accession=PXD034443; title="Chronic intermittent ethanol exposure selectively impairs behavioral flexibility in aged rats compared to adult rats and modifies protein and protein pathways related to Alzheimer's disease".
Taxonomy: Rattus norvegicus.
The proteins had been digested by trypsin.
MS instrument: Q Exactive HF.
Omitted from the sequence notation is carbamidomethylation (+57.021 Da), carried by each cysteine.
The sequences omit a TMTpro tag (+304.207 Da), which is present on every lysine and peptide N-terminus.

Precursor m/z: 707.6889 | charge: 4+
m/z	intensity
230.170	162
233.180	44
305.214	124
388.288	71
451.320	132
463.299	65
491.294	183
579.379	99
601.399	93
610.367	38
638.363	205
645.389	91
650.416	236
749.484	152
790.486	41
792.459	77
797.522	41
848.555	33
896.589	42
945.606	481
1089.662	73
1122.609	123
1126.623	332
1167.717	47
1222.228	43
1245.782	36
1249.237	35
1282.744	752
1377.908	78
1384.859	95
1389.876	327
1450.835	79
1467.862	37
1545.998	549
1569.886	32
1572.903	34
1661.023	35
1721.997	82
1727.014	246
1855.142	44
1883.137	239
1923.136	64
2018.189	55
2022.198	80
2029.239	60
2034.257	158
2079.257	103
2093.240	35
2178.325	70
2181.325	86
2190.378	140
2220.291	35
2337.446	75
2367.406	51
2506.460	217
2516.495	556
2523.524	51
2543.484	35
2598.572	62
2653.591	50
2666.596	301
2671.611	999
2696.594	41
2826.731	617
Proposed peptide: WFPKDPAKPVVAQK
Certainty: very strong
Mods: only the fixed ones
Calculated monoisotopic mass: 2826.7266 Da
Precursor mass error: -0.0 ppm
Backbone bonds with an ion: 11 of 13
Observed mass: 2826.726 Da
Marked peaks:
305.214: cleaved tag
451.320: y(1)
463.299: a(1)
491.294: b(1)
579.379: y(2)
601.399: internal PAK
610.367: a(2)
638.363: b(2)
645.389: internal PKD
650.416: y(3)
749.484: y(4)
792.459: internal FPKD
797.522: internal PAKPV
848.555: y(5)
896.589: internal PAKPVV
945.606: y(6)
1089.662: b(11) 2+
1167.717: b(4)
1245.782: internal PKDPAK
1282.744: b(5)
1377.908: y(7)
1450.835: b(7)
1545.998: y(9)
1661.023: y(10)
1855.142: a(8)
1883.137: b(8)
2079.257: b(10)
2178.325: b(11)
2190.378: y(12)
2337.446: y(13)